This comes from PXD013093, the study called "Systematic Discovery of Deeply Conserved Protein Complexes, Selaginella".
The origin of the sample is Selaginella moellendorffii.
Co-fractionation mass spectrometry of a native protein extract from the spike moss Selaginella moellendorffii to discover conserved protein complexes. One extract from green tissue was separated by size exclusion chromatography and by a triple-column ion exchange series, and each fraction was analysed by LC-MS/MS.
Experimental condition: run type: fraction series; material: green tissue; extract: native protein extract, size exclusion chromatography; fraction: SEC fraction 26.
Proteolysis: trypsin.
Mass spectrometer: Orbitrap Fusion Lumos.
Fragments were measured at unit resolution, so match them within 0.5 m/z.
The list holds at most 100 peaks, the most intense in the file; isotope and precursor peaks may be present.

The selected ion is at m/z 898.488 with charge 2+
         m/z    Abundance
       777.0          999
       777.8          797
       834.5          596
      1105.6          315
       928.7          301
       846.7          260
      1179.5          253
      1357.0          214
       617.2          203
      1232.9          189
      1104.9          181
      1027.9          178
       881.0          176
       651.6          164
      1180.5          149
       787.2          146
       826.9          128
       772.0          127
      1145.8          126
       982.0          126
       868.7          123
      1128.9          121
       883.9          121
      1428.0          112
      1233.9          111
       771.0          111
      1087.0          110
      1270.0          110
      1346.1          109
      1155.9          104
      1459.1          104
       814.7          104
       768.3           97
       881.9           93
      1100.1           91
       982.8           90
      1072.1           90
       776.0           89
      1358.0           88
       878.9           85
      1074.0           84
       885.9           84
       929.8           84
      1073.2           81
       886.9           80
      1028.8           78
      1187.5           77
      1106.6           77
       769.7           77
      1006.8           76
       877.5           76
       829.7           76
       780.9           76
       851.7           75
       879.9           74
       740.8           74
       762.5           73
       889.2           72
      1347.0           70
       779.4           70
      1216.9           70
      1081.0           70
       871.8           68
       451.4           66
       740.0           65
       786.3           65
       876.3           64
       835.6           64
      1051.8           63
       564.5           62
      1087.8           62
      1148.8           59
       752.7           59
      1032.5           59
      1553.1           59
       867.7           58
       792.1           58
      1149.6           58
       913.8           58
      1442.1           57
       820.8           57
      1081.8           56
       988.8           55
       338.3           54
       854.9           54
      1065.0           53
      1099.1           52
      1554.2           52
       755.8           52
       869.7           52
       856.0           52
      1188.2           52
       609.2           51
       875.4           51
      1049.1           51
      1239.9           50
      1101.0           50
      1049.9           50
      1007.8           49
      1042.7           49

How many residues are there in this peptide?
Number of residues: 16.

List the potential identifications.
GVVLASNQVNYSLIYR, probability 0.99

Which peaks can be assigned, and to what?
928.7 (y7), 1357.0 (y11), 1232.9 (b12), 1027.9 (y8), 651.6 (y5), 1145.8 (b11), 868.7 (b9), 1428.0 (y12), 1233.9 (b12 M+1), 771.0 (y13++), 1270.0 (y10), 1346.1 (b13), 1155.9 (y9), 1459.1 (b14), 814.7 (y6), 1358.0 (y11 M+1), 929.8 (y7 M+1), 1028.8 (y8 M+1), 769.7 (b8), 851.7 (b9-NH3), 1347.0 (b13 M+1), 451.4 (y3), 564.5 (y4), 752.7 (b8-NH3), 1442.1 (b14-NH3), 820.8 (y14++), 338.3 (y2), 869.7 (b9 M+1)